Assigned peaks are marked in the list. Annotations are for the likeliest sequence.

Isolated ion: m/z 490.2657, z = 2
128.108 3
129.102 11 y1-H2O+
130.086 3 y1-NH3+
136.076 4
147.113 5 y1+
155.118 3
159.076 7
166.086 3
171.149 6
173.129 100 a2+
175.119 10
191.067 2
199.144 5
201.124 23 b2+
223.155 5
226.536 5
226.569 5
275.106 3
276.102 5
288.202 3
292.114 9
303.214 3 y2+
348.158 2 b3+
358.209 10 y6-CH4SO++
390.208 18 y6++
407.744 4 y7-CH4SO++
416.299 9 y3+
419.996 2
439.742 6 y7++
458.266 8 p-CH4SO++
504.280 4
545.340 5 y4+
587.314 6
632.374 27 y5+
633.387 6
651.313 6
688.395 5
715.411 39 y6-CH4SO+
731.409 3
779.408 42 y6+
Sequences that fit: {"TVM[Oxidation]SEIRK": "99%"}
Molecular formula: C40H74N12O14S
Precursor error: +0.0 ppm
Matched intensity: 74%
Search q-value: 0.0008
Precursor neutral mass: 978.517 Da
Order taken from the database: none

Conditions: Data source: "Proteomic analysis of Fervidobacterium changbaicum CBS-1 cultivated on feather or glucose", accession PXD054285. The sample analysed here came from Fervidobacterium changbaicum. Sample details: strain: CBS-1; genome: CP026721. Proteins were proteolysed with trypsin. Acquisition instrument: Orbitrap Exploris 480.